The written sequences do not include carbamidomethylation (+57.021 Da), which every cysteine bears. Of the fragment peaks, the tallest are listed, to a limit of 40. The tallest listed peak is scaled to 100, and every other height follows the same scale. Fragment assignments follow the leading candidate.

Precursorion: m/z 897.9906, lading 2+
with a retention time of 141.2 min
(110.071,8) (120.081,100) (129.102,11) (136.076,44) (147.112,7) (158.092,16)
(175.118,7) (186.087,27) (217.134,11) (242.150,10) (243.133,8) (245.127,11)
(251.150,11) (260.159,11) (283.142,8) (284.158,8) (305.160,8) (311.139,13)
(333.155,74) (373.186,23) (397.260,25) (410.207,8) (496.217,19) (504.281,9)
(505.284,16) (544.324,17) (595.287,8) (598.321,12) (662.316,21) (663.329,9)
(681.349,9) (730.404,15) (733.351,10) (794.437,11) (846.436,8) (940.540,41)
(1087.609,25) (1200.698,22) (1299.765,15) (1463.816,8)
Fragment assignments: y1+ at 147.11, y3+ at 397.26, y4+ at 544.32, y5+ at 730.40, y7+ at 940.54, y8+ at 1087.61, y9+ at 1200.70, y10+ at 1299.77, b2+ at 186.09, b3+ at 333.16, b4+ at 496.22, b5+ at 595.29, y1-H2O+ at 129.10, a2+ at 158.09, a3+ at 305.16, internal-FP-CO at 217.13, internal-FP at 245.13, internal-HL at 251.15, internal-FY-CO at 283.14, internal-FY at 311.14, internal-FYV at 410.21, internal-PIWFH at 681.35, internal-PIWFHL at 794.44, immonium H at 110.07, immonium F at 120.08, immonium Y at 136.08
Candidates:
- NAFYVLFPIWFHLK | firm
Chemical formula: C94H127N19O17 | Theoretical neutral mass: 1793.9657 Da | Precursor error: +0.5 ppm | Explained intensity: 78% | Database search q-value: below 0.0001 | From protein: Glucose-6-phosphatase catalytic subunit 1 (G6pc1, P35576) | Location: 41-54

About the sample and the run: Species sampled: Mus musculus. Peptides were produced with trypsin as the protease.